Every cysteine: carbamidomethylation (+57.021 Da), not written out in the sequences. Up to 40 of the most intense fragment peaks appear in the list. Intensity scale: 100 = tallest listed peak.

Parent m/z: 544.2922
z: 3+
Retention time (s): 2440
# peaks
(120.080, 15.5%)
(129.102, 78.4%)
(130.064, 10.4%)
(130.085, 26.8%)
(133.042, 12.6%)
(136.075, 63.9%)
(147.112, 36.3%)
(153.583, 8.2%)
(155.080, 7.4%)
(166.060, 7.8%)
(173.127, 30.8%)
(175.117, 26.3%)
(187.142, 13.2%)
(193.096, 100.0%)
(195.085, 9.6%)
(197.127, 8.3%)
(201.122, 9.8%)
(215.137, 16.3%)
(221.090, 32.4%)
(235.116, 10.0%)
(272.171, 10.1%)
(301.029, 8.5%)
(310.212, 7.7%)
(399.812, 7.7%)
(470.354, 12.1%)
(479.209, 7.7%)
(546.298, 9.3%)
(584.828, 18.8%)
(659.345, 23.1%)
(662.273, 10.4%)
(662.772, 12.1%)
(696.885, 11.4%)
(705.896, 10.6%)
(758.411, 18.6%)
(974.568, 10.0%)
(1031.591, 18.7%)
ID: GYEIHGFVRPISQK, 90%
Modified residues: none
Chemical formula: C75H115N21O20
Theoretical neutral mass: 1629.8627 Da
Intensity explained: 66%
Backbone bonds with an ion: 5 of 13
Precursor neutral mass: 1629.855 Da
Residues the ladder does not order: G1-Y2, E3-I4, F7-Q13
Assigned peaks:
147.112,y1 +K
974.568,y8
1031.591,y9 +G
584.828,y10(2+) +H
705.896,y12(2+) +EI
221.090,b2 +GY
129.102,y1-H2O
130.085,y1-NH3
696.885,y12-H2O(2+)
193.096,a2
173.127,internal IS-CO
195.085,internal HG
201.122,internal IS
120.080,Imm-F
136.075,Imm-Y

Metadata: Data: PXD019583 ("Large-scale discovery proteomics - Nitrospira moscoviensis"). The biological source of the sample is Nitrospira moscoviensis. Experimental condition: run type: fraction series; strain: M-1; genome: NZ_CP011801.1; material: cells; medium: NOB mineral salts medium with nitrite; setting: membrane bioreactor, steady state; extract: soluble protein fraction, high pH reversed-phase fractionated; fraction: high pH fraction 5. The protease used was trypsin. Acquisition instrument: Q Exactive.